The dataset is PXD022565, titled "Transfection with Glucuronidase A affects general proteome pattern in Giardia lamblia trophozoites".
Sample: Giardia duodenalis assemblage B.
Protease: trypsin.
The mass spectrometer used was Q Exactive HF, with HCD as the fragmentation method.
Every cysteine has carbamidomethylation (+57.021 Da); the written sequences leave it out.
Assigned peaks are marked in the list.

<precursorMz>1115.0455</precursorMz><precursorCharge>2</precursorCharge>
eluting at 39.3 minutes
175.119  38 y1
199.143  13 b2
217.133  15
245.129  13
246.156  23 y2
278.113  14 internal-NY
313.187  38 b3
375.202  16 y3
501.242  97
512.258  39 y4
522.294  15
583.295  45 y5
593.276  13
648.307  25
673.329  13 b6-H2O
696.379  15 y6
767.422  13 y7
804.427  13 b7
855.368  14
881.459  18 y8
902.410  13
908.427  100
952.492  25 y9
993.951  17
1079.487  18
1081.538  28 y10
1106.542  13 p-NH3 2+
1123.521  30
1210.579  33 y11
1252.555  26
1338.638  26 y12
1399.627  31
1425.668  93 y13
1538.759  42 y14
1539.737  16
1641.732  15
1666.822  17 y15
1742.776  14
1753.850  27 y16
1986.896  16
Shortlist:
1. VVNYSQLSQEEANALAHEAR | 99%
Modified residues: none
Molecular formula: C94H149N29O34
Error: -2.6 ppm
Share of listed intensity explained: 55%
Measured neutral mass: 2228.076 Da
Order not fixed by the main ion series: none